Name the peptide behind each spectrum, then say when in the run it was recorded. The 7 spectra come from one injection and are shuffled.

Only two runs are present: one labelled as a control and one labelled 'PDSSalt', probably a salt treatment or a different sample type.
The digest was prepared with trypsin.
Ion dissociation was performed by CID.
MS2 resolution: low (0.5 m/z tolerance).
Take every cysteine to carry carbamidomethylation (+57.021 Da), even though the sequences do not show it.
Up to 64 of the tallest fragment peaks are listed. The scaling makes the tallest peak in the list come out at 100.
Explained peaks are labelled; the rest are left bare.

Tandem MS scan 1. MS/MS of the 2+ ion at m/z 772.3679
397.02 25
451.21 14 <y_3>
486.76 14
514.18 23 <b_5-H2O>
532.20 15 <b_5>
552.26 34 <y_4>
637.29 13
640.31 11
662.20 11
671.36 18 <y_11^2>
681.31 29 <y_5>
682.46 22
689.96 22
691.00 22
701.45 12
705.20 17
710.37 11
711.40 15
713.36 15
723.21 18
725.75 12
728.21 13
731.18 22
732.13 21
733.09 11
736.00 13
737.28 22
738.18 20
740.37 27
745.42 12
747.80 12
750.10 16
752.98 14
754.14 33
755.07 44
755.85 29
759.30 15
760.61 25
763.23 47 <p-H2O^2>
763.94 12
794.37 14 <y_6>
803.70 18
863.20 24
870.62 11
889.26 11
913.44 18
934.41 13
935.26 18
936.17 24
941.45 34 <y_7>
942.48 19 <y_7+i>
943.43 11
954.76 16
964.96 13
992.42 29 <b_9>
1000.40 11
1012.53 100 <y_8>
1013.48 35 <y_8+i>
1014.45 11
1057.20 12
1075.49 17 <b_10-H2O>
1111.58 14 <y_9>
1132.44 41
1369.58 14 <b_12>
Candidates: {"SDETVAM[Oxidation]IETYLR": "high"}
RT (min): 75.7

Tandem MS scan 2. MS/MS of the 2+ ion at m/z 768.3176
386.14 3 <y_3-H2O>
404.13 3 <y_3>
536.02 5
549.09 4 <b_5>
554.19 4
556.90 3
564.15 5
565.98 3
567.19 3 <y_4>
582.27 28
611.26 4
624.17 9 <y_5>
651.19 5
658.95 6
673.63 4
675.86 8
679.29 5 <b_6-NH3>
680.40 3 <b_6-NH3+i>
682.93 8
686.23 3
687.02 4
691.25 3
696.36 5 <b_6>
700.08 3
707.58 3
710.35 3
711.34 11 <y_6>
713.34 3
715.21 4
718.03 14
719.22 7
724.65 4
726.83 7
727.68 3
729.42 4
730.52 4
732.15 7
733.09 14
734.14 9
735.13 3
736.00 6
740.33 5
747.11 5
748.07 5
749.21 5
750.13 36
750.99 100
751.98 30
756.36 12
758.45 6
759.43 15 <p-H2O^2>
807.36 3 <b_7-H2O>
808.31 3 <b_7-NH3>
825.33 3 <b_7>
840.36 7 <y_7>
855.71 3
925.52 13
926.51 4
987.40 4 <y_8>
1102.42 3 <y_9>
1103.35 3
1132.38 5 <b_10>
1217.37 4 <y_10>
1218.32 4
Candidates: {"GNFDDFESGYEQK": "high"}
RT (min): 48.8

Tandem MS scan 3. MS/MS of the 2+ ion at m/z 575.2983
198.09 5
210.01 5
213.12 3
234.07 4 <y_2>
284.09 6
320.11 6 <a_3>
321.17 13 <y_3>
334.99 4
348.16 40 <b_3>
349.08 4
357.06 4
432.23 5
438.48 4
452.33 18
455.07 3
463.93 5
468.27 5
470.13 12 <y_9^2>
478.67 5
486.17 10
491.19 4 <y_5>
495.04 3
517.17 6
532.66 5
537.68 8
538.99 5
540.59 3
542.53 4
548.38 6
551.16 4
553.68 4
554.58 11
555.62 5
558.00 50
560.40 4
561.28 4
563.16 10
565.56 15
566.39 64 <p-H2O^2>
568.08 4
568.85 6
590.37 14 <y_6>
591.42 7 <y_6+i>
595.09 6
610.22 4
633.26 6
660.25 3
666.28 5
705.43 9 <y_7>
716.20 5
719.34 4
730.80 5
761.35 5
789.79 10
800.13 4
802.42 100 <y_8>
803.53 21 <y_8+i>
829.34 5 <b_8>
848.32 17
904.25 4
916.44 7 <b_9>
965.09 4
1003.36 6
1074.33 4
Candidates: {"[Gln->pyro-Glu]-QVHPDVGISSK": "high"}
RT (min): 34.5

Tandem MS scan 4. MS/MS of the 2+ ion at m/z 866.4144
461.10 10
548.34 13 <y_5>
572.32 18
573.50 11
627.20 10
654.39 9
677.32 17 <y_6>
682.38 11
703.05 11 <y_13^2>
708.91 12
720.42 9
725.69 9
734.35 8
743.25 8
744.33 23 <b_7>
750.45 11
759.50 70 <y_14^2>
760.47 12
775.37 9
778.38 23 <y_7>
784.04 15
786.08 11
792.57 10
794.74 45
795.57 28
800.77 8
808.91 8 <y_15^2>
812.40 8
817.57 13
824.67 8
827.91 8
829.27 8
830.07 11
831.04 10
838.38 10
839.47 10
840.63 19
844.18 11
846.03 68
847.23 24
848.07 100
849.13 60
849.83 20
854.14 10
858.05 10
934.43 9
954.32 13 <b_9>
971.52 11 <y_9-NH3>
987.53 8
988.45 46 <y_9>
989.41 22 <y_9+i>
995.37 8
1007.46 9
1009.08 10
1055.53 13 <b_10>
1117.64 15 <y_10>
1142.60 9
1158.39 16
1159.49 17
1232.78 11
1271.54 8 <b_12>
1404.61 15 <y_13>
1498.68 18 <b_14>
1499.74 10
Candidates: {"DVLGDDEPITESNISK": "high"}
RT (min): 53.2

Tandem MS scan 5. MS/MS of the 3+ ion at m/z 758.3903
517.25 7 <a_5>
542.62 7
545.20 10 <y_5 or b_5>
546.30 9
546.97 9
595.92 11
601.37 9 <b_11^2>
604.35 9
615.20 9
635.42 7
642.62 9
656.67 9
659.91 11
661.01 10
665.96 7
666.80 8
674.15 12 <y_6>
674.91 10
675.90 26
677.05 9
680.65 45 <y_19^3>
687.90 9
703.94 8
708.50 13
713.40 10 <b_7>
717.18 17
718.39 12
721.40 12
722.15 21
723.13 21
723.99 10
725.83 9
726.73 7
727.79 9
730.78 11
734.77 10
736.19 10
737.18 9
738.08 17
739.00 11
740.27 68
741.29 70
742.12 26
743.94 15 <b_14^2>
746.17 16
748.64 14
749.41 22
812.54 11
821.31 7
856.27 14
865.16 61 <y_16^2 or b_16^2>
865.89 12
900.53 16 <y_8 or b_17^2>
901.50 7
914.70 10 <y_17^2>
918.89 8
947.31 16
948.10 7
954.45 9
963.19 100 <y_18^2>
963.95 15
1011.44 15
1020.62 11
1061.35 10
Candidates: {"YANPVPAHVDHTAILEAPETK": "high"}
RT (min): 44.4

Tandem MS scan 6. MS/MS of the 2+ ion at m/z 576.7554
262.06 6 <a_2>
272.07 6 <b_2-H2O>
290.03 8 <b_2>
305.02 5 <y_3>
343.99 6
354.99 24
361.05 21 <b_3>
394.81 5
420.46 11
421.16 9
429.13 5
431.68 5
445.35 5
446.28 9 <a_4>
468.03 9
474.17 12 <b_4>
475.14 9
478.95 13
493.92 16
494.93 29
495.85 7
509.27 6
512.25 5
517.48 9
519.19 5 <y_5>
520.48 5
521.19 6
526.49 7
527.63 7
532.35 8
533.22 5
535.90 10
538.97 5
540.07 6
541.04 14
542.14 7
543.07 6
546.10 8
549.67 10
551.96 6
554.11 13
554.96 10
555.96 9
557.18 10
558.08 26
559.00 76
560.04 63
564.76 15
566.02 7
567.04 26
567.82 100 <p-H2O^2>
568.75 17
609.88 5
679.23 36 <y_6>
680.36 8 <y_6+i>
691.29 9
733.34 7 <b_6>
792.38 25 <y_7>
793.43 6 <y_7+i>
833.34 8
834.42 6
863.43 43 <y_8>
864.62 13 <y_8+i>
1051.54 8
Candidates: {"CEAICVDGTK": "high"}
RT (min): 26.8

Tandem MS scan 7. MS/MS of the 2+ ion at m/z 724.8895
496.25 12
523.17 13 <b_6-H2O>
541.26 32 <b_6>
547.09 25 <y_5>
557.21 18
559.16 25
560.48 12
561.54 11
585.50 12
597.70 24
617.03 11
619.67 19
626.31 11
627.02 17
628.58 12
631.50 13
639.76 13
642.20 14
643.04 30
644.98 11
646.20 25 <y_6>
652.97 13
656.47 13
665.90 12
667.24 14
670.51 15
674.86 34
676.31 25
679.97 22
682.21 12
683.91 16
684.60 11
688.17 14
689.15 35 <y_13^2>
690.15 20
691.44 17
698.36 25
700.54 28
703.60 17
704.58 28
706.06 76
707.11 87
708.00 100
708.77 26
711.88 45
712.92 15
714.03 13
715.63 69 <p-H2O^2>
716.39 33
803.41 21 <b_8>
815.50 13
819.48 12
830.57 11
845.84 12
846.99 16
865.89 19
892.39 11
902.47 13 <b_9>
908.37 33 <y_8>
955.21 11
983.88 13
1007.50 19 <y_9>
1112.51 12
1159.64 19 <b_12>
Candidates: {"AVSAIVYVVDAADR": "high"}
RT (min): 65.5